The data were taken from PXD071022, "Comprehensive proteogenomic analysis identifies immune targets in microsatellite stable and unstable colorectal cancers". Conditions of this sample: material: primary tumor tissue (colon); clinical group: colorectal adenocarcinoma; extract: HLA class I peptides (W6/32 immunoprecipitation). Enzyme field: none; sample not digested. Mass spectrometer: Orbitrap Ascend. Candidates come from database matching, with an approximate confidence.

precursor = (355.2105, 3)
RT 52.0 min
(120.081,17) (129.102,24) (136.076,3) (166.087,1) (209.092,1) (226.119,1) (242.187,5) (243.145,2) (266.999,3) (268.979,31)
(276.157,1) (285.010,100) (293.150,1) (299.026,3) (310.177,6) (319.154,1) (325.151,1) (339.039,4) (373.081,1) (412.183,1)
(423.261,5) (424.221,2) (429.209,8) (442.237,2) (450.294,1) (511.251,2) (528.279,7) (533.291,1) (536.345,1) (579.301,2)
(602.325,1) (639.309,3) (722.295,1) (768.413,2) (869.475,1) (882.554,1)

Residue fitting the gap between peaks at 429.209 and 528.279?
Spacing 99.070 -> valine (V), residue mass 99.068.

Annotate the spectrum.
y2 = 310.177, y3 = 423.261, y4 = 536.345, b2 = 243.145, b4 = 429.209, b5 = 528.279, y2-NH3 = 293.150, b2-NH3 = 226.119, b4-NH3 = 412.183, b5-NH3 = 511.251, imm. Y = 136.076

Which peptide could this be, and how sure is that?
{"NKADVILKY": "high, 99%"}